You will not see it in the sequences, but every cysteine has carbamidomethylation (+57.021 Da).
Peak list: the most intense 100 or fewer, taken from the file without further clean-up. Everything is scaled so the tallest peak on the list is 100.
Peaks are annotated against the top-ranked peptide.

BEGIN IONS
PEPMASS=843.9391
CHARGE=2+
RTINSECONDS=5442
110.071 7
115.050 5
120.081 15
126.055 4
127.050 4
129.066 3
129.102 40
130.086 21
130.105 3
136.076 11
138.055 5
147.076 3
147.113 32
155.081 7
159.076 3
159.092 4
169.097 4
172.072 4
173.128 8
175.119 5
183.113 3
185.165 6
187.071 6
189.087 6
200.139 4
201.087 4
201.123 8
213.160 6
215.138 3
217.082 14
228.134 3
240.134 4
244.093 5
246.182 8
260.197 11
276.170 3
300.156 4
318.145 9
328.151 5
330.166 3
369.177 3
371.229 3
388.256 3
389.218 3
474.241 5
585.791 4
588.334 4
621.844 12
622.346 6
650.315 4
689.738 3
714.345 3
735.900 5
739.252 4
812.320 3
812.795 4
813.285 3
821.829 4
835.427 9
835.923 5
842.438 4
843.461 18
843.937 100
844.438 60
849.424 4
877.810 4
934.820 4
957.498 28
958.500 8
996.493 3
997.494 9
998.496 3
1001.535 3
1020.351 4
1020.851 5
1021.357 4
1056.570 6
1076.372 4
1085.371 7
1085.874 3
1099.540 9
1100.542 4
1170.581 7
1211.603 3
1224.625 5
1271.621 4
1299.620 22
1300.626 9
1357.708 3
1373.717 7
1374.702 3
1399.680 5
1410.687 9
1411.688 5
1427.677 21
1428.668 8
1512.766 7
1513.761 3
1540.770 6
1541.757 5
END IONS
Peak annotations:
mz,ion
129.102,y1-18
130.086,y1-17
130.105,y1-18 13C
147.113,y1
189.087,a2
217.082,b2
260.197,y2
330.166,b3
371.229,y3-17
388.256,y3
585.791,b10^2+
588.334,y5
621.844,y10^2+
622.346,y10^2+ 13C
650.315,b11^2+
714.345,b12^2+
735.900,y12^2+
835.427,p-17^2+
835.923,p-17^2+ 13C
843.937,p^2+
844.438,p^2+ 13C
1001.535,y8
1099.540,b9
1100.542,b9 13C
1170.581,b10
1271.621,a11
1299.620,b11
1300.626,b11 13C
1357.708,y11
1399.680,a12
1427.677,b12
1428.668,b12 13C
1512.766,a13
1513.761,a13 13C
1540.770,b13
Peptide candidates:
  SELDQLRQEAEQLK - 99%
Modifications: none
Chemical formula: C70H119N21O27
Monoisotopic mass: 1685.8584 Da
Mass error: +3.1 ppm
Intensity explained: 56%
Bond coverage: 9 of 13
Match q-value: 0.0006
Protein match: Guanine nucleotide-binding protein G(I)/G(S)/G(T) subunit beta-1 (GNB1, P62871)
Organism: Bos taurus
Order not shown by the fragments: S1-E2, Q5-L6, R7-E9

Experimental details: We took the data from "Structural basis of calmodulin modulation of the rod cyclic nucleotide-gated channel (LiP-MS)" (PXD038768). Derived from Bos taurus. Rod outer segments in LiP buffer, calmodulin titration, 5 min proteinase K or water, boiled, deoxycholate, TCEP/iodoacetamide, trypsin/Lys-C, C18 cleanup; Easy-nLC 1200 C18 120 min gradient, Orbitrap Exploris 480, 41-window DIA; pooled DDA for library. Conditions of this sample: material: rod outer segment membranes. Enzyme used for proteolysis: trypsin. MS/MS on Orbitrap Exploris 480, fragmentation by HCD.